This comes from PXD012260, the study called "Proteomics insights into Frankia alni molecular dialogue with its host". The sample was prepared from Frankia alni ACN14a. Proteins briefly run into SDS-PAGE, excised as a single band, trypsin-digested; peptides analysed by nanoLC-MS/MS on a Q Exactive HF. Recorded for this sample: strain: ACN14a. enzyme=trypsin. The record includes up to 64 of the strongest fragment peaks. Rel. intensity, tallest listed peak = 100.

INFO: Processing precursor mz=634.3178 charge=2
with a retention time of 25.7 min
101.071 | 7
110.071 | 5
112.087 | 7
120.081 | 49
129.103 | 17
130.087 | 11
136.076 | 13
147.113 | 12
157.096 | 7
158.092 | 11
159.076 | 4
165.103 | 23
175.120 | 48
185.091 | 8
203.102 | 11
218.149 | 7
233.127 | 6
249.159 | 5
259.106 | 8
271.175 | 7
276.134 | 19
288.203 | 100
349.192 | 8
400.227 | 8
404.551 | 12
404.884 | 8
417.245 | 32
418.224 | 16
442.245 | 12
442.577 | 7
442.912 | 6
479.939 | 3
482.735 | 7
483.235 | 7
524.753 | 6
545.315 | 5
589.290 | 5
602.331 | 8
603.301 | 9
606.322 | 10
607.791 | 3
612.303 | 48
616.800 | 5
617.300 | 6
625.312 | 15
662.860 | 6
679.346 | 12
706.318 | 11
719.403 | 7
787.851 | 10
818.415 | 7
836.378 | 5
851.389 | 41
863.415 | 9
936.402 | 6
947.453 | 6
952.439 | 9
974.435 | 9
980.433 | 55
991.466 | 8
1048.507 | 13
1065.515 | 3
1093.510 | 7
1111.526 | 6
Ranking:
#1 TTTERFDELR, 0.99
PTMs: none; Formula: C53H86N16O20; Calculated mass: 1266.6204 Da; Mass error: +0.5 ppm; Bond coverage: 6 of 9; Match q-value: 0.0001; Protein's organism: Frankia alni; Precursor neutral mass: 1266.621 Da; Order not fixed by the main ion series: T3-E4, F6-D7
Labelled peaks:
112.087 R-NH3 immonium
120.081 F immonium
158.092 y_1-NH3+
175.120 y_1+
185.091 b_2-H2O+
203.102 b_2+
271.175 y_2-NH3+
288.203 y_2+
417.245 y_3+
418.224 y_6++
524.753 y_8-NH3++
589.290 b_5+
625.312 p-H2O++
679.346 y_5+
818.415 y_6-NH3+
851.389 b_7+
947.453 y_7-NH3+
952.439 a_8+
980.433 b_8+
1048.507 y_8-NH3+
1065.515 y_8+
1093.510 b_9+
Likely co-fragmented peptide: FQQTC(cam)GPVMAK, 2+, precursor 633.80. Ions: y_1+ 147.113, y_2+ 218.149, b_2+ 276.134, y_3+ 349.192, y_5+ 545.315, y_6+ 602.331, y_8+ 863.415, y_9+ 991.466